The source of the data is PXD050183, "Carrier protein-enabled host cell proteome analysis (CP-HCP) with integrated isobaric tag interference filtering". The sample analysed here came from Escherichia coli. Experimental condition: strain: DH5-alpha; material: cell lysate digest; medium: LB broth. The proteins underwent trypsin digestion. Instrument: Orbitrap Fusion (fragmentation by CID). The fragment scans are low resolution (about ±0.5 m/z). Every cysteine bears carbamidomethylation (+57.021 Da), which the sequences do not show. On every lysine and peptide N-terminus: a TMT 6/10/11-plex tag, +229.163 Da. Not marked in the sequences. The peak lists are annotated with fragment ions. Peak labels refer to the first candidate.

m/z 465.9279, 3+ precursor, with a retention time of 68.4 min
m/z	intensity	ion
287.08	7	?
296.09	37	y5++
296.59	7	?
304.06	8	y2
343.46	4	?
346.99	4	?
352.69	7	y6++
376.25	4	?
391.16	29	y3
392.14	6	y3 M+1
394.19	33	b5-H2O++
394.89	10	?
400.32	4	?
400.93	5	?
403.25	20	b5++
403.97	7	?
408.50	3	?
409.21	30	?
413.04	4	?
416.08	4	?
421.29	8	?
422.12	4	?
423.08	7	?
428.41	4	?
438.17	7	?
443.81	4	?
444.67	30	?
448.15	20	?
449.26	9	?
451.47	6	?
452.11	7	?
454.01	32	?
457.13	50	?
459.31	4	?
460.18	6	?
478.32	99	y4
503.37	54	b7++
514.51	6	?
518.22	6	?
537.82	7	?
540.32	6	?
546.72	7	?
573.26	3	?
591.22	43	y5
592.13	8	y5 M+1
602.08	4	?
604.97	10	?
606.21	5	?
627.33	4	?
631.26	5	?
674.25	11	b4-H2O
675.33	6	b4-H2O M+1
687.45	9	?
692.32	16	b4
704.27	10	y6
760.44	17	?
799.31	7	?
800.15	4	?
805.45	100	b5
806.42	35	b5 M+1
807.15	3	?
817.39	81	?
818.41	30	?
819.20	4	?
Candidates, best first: {"IDFSLISSER": "99%"}
Modifications: only the fixed ones
Molecular formula: C59[13C]4H103N14[15N]O20
Precursor mass error: +0.7 ppm
Cleavages seen: 5 of 9
Protein match: Ribonuclease R (rnr, P21499)
Observed mass: 1394.762 Da